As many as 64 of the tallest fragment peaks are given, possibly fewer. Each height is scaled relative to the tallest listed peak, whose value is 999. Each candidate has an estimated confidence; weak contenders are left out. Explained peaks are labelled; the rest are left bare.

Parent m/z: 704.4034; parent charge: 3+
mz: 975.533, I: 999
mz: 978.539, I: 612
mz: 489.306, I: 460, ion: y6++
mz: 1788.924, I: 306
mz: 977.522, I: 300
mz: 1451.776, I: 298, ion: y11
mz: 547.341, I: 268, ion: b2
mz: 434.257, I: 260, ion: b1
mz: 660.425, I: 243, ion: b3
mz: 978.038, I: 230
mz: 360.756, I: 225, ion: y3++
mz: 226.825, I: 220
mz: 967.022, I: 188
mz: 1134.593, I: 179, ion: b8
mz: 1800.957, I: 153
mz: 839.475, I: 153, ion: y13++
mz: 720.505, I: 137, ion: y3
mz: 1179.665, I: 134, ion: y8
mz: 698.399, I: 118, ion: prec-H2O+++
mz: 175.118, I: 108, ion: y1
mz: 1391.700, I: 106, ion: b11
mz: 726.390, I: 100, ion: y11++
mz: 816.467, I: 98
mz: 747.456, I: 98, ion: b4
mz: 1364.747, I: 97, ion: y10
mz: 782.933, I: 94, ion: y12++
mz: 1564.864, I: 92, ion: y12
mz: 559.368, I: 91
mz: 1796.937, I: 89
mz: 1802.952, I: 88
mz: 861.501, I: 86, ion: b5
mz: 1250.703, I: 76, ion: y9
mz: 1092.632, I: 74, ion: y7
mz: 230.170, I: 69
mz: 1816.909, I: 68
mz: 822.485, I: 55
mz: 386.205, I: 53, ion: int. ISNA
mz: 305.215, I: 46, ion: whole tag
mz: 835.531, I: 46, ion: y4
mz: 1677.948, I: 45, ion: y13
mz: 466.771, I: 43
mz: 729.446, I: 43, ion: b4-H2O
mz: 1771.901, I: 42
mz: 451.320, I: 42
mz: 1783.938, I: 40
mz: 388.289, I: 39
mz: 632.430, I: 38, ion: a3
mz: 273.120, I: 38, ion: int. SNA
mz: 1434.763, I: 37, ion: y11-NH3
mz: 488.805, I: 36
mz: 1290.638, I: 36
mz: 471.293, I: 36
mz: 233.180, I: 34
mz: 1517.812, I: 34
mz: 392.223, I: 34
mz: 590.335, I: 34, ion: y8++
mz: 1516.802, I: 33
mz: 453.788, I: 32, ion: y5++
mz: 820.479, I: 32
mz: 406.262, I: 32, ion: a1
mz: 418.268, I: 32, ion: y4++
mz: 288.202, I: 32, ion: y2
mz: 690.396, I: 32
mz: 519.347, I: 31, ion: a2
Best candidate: [TMTpro]-ELISNASDAADK[TMTpro]LR
Confidence: 0.99
Close rivals: -
Elemental formula: C78[13C]14H157N21[15N]4O30

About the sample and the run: For digestion, trypsin was used. The peptides were measured on Orbitrap Fusion Lumos.